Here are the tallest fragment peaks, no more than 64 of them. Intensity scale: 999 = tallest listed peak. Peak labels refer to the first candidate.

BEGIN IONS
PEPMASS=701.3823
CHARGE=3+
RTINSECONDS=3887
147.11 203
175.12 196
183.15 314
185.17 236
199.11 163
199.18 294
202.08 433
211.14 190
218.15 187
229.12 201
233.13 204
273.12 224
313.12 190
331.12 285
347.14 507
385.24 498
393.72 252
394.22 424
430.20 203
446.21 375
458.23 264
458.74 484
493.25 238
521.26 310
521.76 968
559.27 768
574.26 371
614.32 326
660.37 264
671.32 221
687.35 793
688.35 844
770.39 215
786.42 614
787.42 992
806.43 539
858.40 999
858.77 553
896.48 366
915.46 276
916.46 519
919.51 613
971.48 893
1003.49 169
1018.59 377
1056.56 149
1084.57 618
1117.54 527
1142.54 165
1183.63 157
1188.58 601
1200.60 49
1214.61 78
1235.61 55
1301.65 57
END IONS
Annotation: 147.11 is y1, 614.32 is b5, 806.43 is y7, 858.40 is b7, 919.51 is y8, 971.48 is b8, 1018.59 is y9, 1056.56 is a9, 1084.57 is b9, 1183.63 is b10
Candidate: TRQLDEDLLVLDELKSSK
Confidence: 0.90
Precursor mass error: -0.8 ppm
Intensity explained: 23%
Backbone bonds with an ion: 7 of 17
Taxon: Mus musculus

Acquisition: Material from Mus musculus was analysed. Experimental condition: material: nuclear extract; extract: GFP-trap immunoprecipitate. Peptides were produced with trypsin as the protease. Run on Q Exactive HF-X, fragmented with HCD.